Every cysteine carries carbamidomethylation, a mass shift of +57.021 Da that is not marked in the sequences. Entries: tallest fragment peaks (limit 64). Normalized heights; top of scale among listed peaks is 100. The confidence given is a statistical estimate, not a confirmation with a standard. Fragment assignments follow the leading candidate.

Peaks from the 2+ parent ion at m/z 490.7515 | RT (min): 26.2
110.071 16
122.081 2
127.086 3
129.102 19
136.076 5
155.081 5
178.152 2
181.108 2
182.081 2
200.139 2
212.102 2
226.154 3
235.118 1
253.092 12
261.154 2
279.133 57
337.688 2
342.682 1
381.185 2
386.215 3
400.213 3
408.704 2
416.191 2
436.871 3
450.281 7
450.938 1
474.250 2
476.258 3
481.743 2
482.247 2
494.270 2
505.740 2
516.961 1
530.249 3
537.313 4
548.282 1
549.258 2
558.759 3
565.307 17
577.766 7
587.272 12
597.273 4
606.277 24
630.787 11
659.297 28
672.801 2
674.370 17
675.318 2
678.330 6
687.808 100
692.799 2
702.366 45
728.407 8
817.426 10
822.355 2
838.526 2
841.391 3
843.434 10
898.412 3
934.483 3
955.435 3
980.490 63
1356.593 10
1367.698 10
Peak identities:
110.07 → imm H
136.08 → imm Y
182.08 → y1
253.09 → b2
279.13 → y2
342.68 → b6-H2O(2+)
381.19 → b3
400.21 → b7(2+)
416.19 → y3
450.28 → internal KLAH
476.26 → b4-H2O
481.74 → precursor-H2O(2+)
494.27 → b4
537.31 → a5
548.28 → b5-NH3
565.31 → b5
674.37 → a6
702.37 → b6
728.41 → y6
843.43 → y7
980.49 → precursor
Matches:
1. HDKLAHPY [near certain]
Modified residues: none; Elemental formula: C45H65N13O12; Monoisotopic mass: 979.4876 Da; Precursor error: +0.9 ppm; Intensity explained: 48%; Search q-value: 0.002; From protein: Maestro heat-like repeat-containing protein family member 1 (MROH1, Q8NDA8); Residues: 54-61; Measured neutral mass: 979.488 Da; Stretches of unproven order: none

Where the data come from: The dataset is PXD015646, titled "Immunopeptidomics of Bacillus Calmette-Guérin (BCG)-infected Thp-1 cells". Prep note: protease digestion skipped. The mass spectrometer was Orbitrap Fusion Lumos.